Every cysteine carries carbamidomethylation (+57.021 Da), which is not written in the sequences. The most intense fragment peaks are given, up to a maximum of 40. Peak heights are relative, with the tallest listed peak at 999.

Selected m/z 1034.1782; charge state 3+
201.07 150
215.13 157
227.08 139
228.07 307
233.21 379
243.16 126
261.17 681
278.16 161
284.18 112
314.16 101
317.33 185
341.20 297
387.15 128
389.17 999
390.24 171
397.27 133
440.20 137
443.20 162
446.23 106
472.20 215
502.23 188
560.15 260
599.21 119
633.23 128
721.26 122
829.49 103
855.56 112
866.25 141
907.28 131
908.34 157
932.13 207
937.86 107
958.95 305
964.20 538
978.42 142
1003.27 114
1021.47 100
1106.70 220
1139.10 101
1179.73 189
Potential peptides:
  IIPYQPLSM[Oxidation]DPAAM[Oxidation]VYHYGQTVFEGLK	very likely, 90%
PTMs: oxidation on M9 and oxidation on M14 | Molecular formula: C143H214N32O41S2 | Theoretical neutral mass: 3099.5086 Da | Backbone bonds with an ion: 9 of 26 | Organism: Bacillus subtilis | Neutral mass: 3099.513 Da | Order not shown by the fragments: P3-Q5, P6-M9, P11-V15, Y16-Y18, G19-Q20, T21-F23, G25-K27
Fragment annotation:
201.07 150 ?
215.13 157 ?
227.08 139 b2
228.07 307 ?
233.21 379 ?
243.16 126 y2-NH3
261.17 681 ?
278.16 161 ?
284.18 112 ?
314.16 101 ?
317.33 185 y3
341.20 297 ?
387.15 128 ?
389.17 999 ?
390.24 171 ?
397.27 133 y7^2
440.20 137 ?
443.20 162 ?
446.23 106 y4
472.20 215 ?
502.23 188 ?
560.15 260 ?
599.21 119 ?
633.23 128 ?
721.26 122 y12^2
829.49 103 y22^3
855.56 112 ?
866.25 141 ?
907.28 131 ?
908.34 157 ?
932.13 207 ?
937.86 107 ?
958.95 305 y25^3
964.20 538 y17^2
978.42 142 y9
1003.27 114 ?
1021.47 100 y18^2
1106.70 220 ?
1139.10 101 ?
1179.73 189 ?

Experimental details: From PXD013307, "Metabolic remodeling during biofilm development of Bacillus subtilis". Sample organism: Bacillus subtilis subsp. subtilis NCIB 3610 = ATCC 6051 = DSM 10. Experimental condition: strain: NCIB 3610; material: pellicle biofilm cells; time: 32 h. Peptides were generated by digestion with trypsin. Peptide fragmentation: HCD. Fragments were measured at unit resolution, so match them within 0.5 m/z.